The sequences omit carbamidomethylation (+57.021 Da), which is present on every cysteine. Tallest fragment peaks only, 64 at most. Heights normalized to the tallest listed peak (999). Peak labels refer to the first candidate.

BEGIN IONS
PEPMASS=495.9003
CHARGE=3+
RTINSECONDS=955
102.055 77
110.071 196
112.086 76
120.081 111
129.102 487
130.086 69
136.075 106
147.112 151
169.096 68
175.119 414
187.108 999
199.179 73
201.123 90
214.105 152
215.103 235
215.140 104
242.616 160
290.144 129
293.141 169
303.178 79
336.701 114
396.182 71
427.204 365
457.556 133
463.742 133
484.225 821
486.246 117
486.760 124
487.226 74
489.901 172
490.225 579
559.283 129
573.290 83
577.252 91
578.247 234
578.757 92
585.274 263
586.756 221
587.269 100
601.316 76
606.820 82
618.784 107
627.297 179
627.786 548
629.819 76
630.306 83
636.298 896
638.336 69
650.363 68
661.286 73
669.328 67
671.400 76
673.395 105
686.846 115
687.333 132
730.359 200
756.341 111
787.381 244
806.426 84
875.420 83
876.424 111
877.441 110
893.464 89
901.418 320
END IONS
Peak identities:
| m/z | ion |
|---|---|
| 102.055 | imm. E |
| 110.071 | imm. H |
| 112.086 | imm. R-17 |
| 175.119 | y1 |
| 187.108 | a2 |
| 214.105 | y3^2 |
| 215.103 | b2 |
| 242.616 | y4^2 |
| 290.144 | y2 |
| 293.141 | y5^2 |
| 427.204 | y3 |
| 457.556 | y12^3 |
| 484.225 | y4 |
| 489.901 | precursor-18^3 |
| 490.225 | precursor-17^3 |
| 578.247 | y10-17^2 |
| 585.274 | y5 |
| 586.756 | y10^2 |
| 601.316 | b5 |
| 627.297 | y11-18^2 |
| 627.786 | y11-17^2 |
| 636.298 | y11^2 |
| 730.359 | b6 |
| 756.341 | y7 |
| 787.381 | b7 |
| 901.418 | b8 |
Interpretation: DVVRMEGNTGHDR, 99%
Precursor error: +0.0 ppm
Cleavages seen: 11 of 12
Order taken from the database: R4-M5

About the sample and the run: Sample details: run type: standard. Which fragmentation method? HCD. Material: synthetic peptides.